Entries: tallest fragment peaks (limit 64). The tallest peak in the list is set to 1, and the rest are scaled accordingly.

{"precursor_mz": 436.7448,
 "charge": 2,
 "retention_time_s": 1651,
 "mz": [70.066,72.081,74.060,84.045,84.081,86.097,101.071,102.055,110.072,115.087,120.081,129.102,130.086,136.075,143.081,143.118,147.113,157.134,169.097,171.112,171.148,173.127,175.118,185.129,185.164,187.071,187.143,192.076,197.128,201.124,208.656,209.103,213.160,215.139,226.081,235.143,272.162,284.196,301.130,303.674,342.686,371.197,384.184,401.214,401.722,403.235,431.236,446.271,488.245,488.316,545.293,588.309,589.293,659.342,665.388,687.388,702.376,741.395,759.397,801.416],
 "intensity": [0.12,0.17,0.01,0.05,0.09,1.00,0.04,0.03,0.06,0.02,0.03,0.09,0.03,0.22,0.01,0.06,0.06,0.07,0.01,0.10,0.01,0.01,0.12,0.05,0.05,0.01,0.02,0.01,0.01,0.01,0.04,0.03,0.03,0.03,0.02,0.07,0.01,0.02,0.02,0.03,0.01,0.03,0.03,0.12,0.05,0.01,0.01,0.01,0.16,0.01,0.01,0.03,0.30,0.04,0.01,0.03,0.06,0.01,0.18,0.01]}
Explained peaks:
y1 +R	175.118
y3 +PE	401.214
y4 +S	488.245
y5 +T	589.293
y6 +L	702.376
y7 +G	759.397
b2 +LG	171.112
b3 +L	284.196
y3-NH3	384.184
y6-H2O^2+	342.686
y7-H2O^2+	371.197
a2	143.118
int(LT-CO)	187.143
int(LT-H2O)	197.128
int(LT)	215.139
int(GLT)	272.162
Imm-P	70.066
Imm-T	74.060
Imm-E-H2O	84.045
Imm-L/I	86.097
Imm-E	102.055
Candidate sequences:
1. LGLTSPER | near certain
Formula: C37H65N11O13 | Theoretical neutral mass: 871.4763 Da | Cleavages seen: 6 of 7 | Order taken from the database: P6-E7

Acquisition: The sample was prepared from Burkholderia sp. H5.7(2011). Experimental condition: strain: SRS-46; genome: SAMN08567954; material: cells; treatment: uranyl nitrate; dose: 1000 µM uranium; time: 1 day; medium: 4 M medium with 0.04% yeast extract. The proteins underwent trypsin digestion. Acquisition was done on Q Exactive.